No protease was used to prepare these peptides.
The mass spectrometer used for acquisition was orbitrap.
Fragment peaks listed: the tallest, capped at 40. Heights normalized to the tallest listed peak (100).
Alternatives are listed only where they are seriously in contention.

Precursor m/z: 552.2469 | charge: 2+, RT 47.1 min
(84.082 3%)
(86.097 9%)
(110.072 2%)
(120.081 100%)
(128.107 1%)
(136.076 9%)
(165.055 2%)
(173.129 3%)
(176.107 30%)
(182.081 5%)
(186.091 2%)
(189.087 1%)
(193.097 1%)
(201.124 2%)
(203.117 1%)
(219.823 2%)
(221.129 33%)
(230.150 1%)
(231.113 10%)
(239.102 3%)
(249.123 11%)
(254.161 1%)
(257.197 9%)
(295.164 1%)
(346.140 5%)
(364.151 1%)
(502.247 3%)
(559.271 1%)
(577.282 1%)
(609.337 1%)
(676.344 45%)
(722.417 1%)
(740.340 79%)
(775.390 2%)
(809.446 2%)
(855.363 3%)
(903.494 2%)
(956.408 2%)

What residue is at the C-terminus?
Tyrosine, Y.

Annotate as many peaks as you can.
Imm-F (120.081), y6 (740.340), y6-64 (676.344), a2 (221.129), b2 (249.123), b2-18 (231.113), Imm-Y (136.076), y1 (182.081), b3-18 (346.140), y2 (239.102), y7 (855.363), int PRTM[+15.9949] (502.247), y8 (956.408), int PR (254.161), b3 (364.151)

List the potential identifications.
FTDPRTM[+15.9949]GY
Match confidence: 0.99